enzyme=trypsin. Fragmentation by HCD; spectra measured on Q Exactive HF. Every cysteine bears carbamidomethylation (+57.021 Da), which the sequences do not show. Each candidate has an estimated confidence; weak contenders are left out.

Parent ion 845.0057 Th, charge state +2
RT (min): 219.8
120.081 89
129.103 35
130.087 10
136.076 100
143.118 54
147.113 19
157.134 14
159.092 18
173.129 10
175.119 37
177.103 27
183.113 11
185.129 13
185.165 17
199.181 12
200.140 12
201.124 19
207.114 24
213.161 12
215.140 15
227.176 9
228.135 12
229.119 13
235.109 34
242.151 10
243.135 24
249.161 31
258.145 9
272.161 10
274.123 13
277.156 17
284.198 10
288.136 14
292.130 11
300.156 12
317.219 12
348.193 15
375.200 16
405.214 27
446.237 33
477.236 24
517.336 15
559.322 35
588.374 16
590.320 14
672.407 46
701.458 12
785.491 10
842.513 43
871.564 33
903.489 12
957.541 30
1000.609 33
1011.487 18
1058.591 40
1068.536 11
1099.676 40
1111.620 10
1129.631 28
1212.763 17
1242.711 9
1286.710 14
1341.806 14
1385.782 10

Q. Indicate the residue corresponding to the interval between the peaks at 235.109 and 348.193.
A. Gap 113.084: leucine or isoleucine (L/I), residue mass 113.084.

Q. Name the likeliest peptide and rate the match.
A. {"AYIEIVEGLIASIGLK": 0.99}

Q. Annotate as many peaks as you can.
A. 129.103 is y1-H2O, 130.087 is y1-NH3, 136.076 is immonium Y, 147.113 is y1, 207.114 is a2, 235.109 is b2, 258.145 is int SIG, 272.161 is int IAS, 284.198 is int GLI, 300.156 is int EGL, 317.219 is y3, 348.193 is b3, 477.236 is b4, 517.336 is y5, 588.374 is y6, 590.320 is b5, 701.458 is y7, 871.564 is y9, 1000.609 is y10, 1099.676 is y11, 1212.763 is y12, 1341.806 is y13

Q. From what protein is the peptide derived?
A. Acyl-CoA-binding protein (692574, Q9NBL5), residues 75 to 90.

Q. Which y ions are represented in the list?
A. y1, y3, y5, y6, y7, y9, y10, y11, y12 and y13.

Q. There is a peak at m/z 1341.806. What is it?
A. Assignment for m/z 1341.806: y13, i.e. the last 13 residues (EIVEGLIASIGLK), charge 1+.